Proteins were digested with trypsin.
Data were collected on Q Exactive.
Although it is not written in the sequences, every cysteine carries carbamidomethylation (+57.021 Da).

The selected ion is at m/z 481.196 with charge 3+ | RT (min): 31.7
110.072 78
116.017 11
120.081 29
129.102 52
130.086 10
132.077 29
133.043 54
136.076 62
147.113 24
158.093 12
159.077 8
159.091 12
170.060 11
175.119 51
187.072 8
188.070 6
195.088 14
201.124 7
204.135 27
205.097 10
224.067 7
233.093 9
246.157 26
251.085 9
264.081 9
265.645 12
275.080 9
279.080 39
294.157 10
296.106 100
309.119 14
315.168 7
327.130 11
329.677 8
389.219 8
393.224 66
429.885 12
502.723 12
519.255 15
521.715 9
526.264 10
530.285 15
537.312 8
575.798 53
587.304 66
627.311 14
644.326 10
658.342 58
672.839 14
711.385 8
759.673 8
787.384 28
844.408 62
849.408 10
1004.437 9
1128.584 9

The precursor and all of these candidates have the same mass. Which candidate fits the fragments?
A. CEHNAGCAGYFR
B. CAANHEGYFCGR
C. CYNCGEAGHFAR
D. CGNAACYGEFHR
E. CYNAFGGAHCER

C (CYNCGEAGHFAR).

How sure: 0.99
Annotated peaks:
296.106	a2
110.072	imm H
393.224	y3
587.304	y5
844.408	y8
136.076	imm Y
658.342	y6
133.043	a1
175.119	y1
120.081	imm F
787.384	y7
246.157	y2
530.285	y4
195.088	int. GH
265.645	y4^2
502.723	y9^2
158.093	y1-17
294.157	y5^2
275.080	int. NC
1004.437	y9
329.677	y6^2
187.072	int. GE
159.077	int. GE-28